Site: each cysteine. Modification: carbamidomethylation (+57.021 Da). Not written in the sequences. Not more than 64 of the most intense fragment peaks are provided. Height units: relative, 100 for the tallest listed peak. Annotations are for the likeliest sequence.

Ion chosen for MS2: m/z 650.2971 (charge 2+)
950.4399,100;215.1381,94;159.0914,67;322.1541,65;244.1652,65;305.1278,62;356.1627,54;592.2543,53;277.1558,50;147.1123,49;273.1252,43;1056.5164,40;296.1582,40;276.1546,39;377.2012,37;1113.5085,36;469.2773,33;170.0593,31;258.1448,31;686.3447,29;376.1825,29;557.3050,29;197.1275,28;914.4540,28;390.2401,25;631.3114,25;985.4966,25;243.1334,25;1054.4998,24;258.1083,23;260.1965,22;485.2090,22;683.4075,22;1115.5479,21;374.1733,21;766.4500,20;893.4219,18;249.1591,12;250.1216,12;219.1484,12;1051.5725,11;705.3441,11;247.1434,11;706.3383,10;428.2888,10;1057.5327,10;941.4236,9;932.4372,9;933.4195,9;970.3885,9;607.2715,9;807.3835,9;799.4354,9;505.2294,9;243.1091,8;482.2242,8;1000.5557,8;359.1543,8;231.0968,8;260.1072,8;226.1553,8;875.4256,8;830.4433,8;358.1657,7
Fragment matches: y1+ (147.1123), y3+ (376.1825), y4+ (505.2294), y5+ (592.2543), y6+ (705.3441), y8+ (893.4219), y9+ (950.4399), y10+ (1113.5085), y3-H2O+ (358.1657), y3-NH3+ (359.1543), y8-H2O+ (875.4256), y9-H2O+ (932.4372), y9-NH3+ (933.4195), a2+ (322.1541), Imm-W (159.0914)
Proposed sequence: WYGSTLSENDK
Confidence: confident, 99%
Alternatives: none
Elemental formula: C57H82N14O21; Monoisotopic mass: 1298.5779 Da; Cleavages seen: 8 of 10; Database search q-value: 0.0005; From protein: YusX protein (yusX, Q6MHE7); Order not fixed by the main ion series: S4-T5, N9-D10
Likely also present: EIAADLEANGAPK/2 at m/z 649.83, with b2+ (243.1334), y2+ (244.1652), y6+ (557.3050), y7+ (686.3447), y8+ (799.4354), y9+ (914.4540), y10+ (985.4966)

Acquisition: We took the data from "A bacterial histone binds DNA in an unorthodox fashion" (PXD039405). Sample details: organism: Bdellovibrio bacteriovorus; material: cells; extract: whole cell extract; method: Q Exactive, HCD, 120 min gradient. enzyme=trypsin. Fragmentation was carried out by HCD.